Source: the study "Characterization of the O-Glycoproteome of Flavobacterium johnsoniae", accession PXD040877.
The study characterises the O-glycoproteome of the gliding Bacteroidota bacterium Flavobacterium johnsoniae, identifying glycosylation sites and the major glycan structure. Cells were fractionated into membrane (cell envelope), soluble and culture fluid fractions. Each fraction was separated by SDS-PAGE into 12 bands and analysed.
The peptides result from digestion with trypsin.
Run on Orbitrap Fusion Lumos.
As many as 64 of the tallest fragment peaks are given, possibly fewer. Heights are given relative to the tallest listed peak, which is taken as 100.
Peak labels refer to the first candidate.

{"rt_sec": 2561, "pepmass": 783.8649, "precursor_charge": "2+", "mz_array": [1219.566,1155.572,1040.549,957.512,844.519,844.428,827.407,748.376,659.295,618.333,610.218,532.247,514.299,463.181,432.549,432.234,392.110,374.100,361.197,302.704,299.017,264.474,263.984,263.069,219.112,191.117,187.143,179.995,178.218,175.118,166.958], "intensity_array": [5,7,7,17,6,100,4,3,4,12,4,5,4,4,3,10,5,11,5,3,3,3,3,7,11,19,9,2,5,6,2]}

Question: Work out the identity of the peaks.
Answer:
175.118 y1+
361.197 y2+
432.234 y3+
618.333 y5+
844.428 y7+
957.512 y8+
1219.566 y10+
219.112 b2+
463.181 b4+
610.218 b5+
827.407 y7-NH3+
1040.549 y9-CH4SO+
1155.572 y10-CH4SO+
191.117 a2+
263.069 internal DM[+15.9949]
374.100 internal EDM[+15.9949]-H2O
392.110 internal EDM[+15.9949]

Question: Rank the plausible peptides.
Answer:
1. AFEDM[+15.9949]LPESVAWR	99%